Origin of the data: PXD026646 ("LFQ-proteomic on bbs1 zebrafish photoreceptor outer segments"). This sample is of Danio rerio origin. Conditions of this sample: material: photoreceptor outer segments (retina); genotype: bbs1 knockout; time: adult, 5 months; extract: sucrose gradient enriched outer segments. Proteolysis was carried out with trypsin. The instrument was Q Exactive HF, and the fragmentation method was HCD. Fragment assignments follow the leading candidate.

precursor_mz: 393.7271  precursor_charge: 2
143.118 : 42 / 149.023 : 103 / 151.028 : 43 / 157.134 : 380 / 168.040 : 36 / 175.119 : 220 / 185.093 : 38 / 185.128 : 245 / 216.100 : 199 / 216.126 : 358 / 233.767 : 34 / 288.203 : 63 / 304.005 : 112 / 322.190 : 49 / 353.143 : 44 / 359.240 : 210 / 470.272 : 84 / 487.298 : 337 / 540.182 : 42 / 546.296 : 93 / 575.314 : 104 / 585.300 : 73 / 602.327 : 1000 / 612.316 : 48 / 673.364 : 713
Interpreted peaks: {"175.12": "y(1)", "288.20": "y(2)", "359.24": "y(3)", "487.30": "y(4)", "602.33": "y(5)", "673.36": "y(6)", "185.13": "b(2)", "470.27": "y(4)-NH3", "585.30": "y(5)-NH3", "157.13": "a(2)"}
Proposed peptide: LADQAIR 0.99
Elemental formula: C33H59N11O11 | Mass error: +0.1 ppm | Share of listed intensity explained: 71% | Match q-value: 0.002 | Protein: P-type phospholipid transporter (abca4b, F1R045) | Location: 505-511 | Protein's organism: Danio rerio | Precursor neutral mass: 785.440 Da | Order not shown by the fragments: none